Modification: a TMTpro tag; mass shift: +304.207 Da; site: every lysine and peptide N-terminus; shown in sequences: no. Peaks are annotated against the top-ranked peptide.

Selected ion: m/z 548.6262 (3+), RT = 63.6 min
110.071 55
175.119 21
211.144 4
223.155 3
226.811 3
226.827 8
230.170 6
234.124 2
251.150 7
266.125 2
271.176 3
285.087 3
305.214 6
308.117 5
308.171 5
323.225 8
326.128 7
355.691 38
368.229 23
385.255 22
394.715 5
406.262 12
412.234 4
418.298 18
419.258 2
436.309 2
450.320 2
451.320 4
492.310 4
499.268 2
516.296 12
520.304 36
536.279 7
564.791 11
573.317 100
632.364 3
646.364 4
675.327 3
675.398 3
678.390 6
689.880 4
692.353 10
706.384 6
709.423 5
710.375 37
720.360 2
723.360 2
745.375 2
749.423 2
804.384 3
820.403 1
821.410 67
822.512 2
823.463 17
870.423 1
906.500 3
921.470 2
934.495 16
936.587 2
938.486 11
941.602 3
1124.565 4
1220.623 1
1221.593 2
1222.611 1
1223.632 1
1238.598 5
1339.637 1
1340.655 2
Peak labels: 175.119 [y_1 +R] | 385.255 [y_3 +PI] | 516.296 [y_4 +M] | 573.317 [y_5 +G] | 710.375 [y_6 +H] | 355.691 [y_6^2] | 823.463 [y_7 +L] | 412.234 [y_7^2] | 938.486 [y_8 +D] | 1124.565 [y_9 +W] | 1238.598 [y_10 +N] | 406.262 [b_1 +T] | 520.304 [b_2 +N] | 706.384 [b_3 +W] | 821.410 [b_4 +D] | 934.495 [b_5 +L] | 536.279 [b_6^2 +H] | 564.791 [b_7^2 +G] | 271.176 [y_2-NH3] | 368.229 [y_3-NH3] | 499.268 [y_4-NH3] | 1221.593 [y_10-NH3] | 804.384 [b_4-NH3] | 1339.637 [b_9-NH3] | 492.310 [a_2] | 678.390 [a_3] | 906.500 [a_5] | 211.144 [internal PI] | 223.155 [internal LH-CO] | 251.150 [internal LH] | 308.171 [internal LHG] | 326.128 [internal HGM] | 110.071 [H immonium] | 305.214 [tag ion]
Likeliest peptide: TNWDLHGMPIR
Confidence: very strong, 99%
Monoisotopic mass: 1642.8574 Da
Precursor mass error: -0.4 ppm
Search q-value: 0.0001
Precursor neutral mass: 1642.857 Da
Order not fixed by the main ion series: P9-I10

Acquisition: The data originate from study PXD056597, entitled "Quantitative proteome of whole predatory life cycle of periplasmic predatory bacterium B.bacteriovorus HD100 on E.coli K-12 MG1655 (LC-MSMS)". Sample source (organism): Bdellovibrio bacteriovorus HD100. Conditions of this sample: strain: HD100 and K-12 MG1655; material: cell pellet; genotype: wild type; medium: Ca/HEPES buffer. The peptides come from proteins digested with trypsin. The instrument in this experiment was Orbitrap Fusion Lumos.